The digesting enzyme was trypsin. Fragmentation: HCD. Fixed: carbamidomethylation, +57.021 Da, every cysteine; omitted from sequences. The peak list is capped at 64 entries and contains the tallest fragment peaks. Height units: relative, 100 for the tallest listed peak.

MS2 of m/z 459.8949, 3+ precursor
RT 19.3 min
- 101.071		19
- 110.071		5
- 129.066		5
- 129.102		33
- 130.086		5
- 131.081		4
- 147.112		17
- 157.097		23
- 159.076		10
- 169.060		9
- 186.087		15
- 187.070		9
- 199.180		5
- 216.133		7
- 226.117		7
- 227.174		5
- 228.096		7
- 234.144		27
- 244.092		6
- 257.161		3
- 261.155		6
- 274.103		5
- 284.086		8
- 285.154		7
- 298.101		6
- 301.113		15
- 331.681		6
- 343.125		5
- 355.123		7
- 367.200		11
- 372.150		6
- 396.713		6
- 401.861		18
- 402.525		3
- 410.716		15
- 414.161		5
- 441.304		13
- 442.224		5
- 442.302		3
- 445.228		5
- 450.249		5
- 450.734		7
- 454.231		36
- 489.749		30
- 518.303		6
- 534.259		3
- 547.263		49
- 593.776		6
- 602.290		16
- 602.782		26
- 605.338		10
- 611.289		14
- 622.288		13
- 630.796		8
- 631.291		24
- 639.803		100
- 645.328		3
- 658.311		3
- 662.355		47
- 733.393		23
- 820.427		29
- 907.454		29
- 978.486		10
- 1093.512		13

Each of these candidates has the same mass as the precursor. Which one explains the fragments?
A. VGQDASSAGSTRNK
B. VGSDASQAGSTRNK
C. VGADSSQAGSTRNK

A fits best. b and y ions matched to peaks: 21 for A, 12 for B and 12 for C.

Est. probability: 99%
Marked peaks: 101.071 [immonium Q], 129.066 [int(AG)], 129.102 [a2], 130.086 [y1-NH3], 131.081 [y2++], 147.112 [y1], 157.097 [b2], 159.076 [int(AS)], 186.087 [int(GQ)], 187.070 [int(DA)], 244.092 [int(QD)], 257.161 [a3], 261.155 [y2], 274.103 [int(DAS)], 285.154 [b3], 301.113 [int(GQD)], 331.681 [y6++], 367.200 [y7++], 372.150 [int(GQDA)], 410.716 [y8++], 445.228 [y9-H2O++], 454.231 [y9++], 489.749 [y10++], 518.303 [y4], 547.263 [y11++], 602.290 [y12-H2O++], 602.782 [y12-NH3++], 605.338 [y5], 611.289 [y12++], 630.796 [y13-H2O++], 631.291 [y13-NH3++], 639.803 [y13++], 645.328 [y6-NH3], 662.355 [y6], 733.393 [y7], 820.427 [y8], 907.454 [y9], 978.486 [y10], 1093.512 [y11]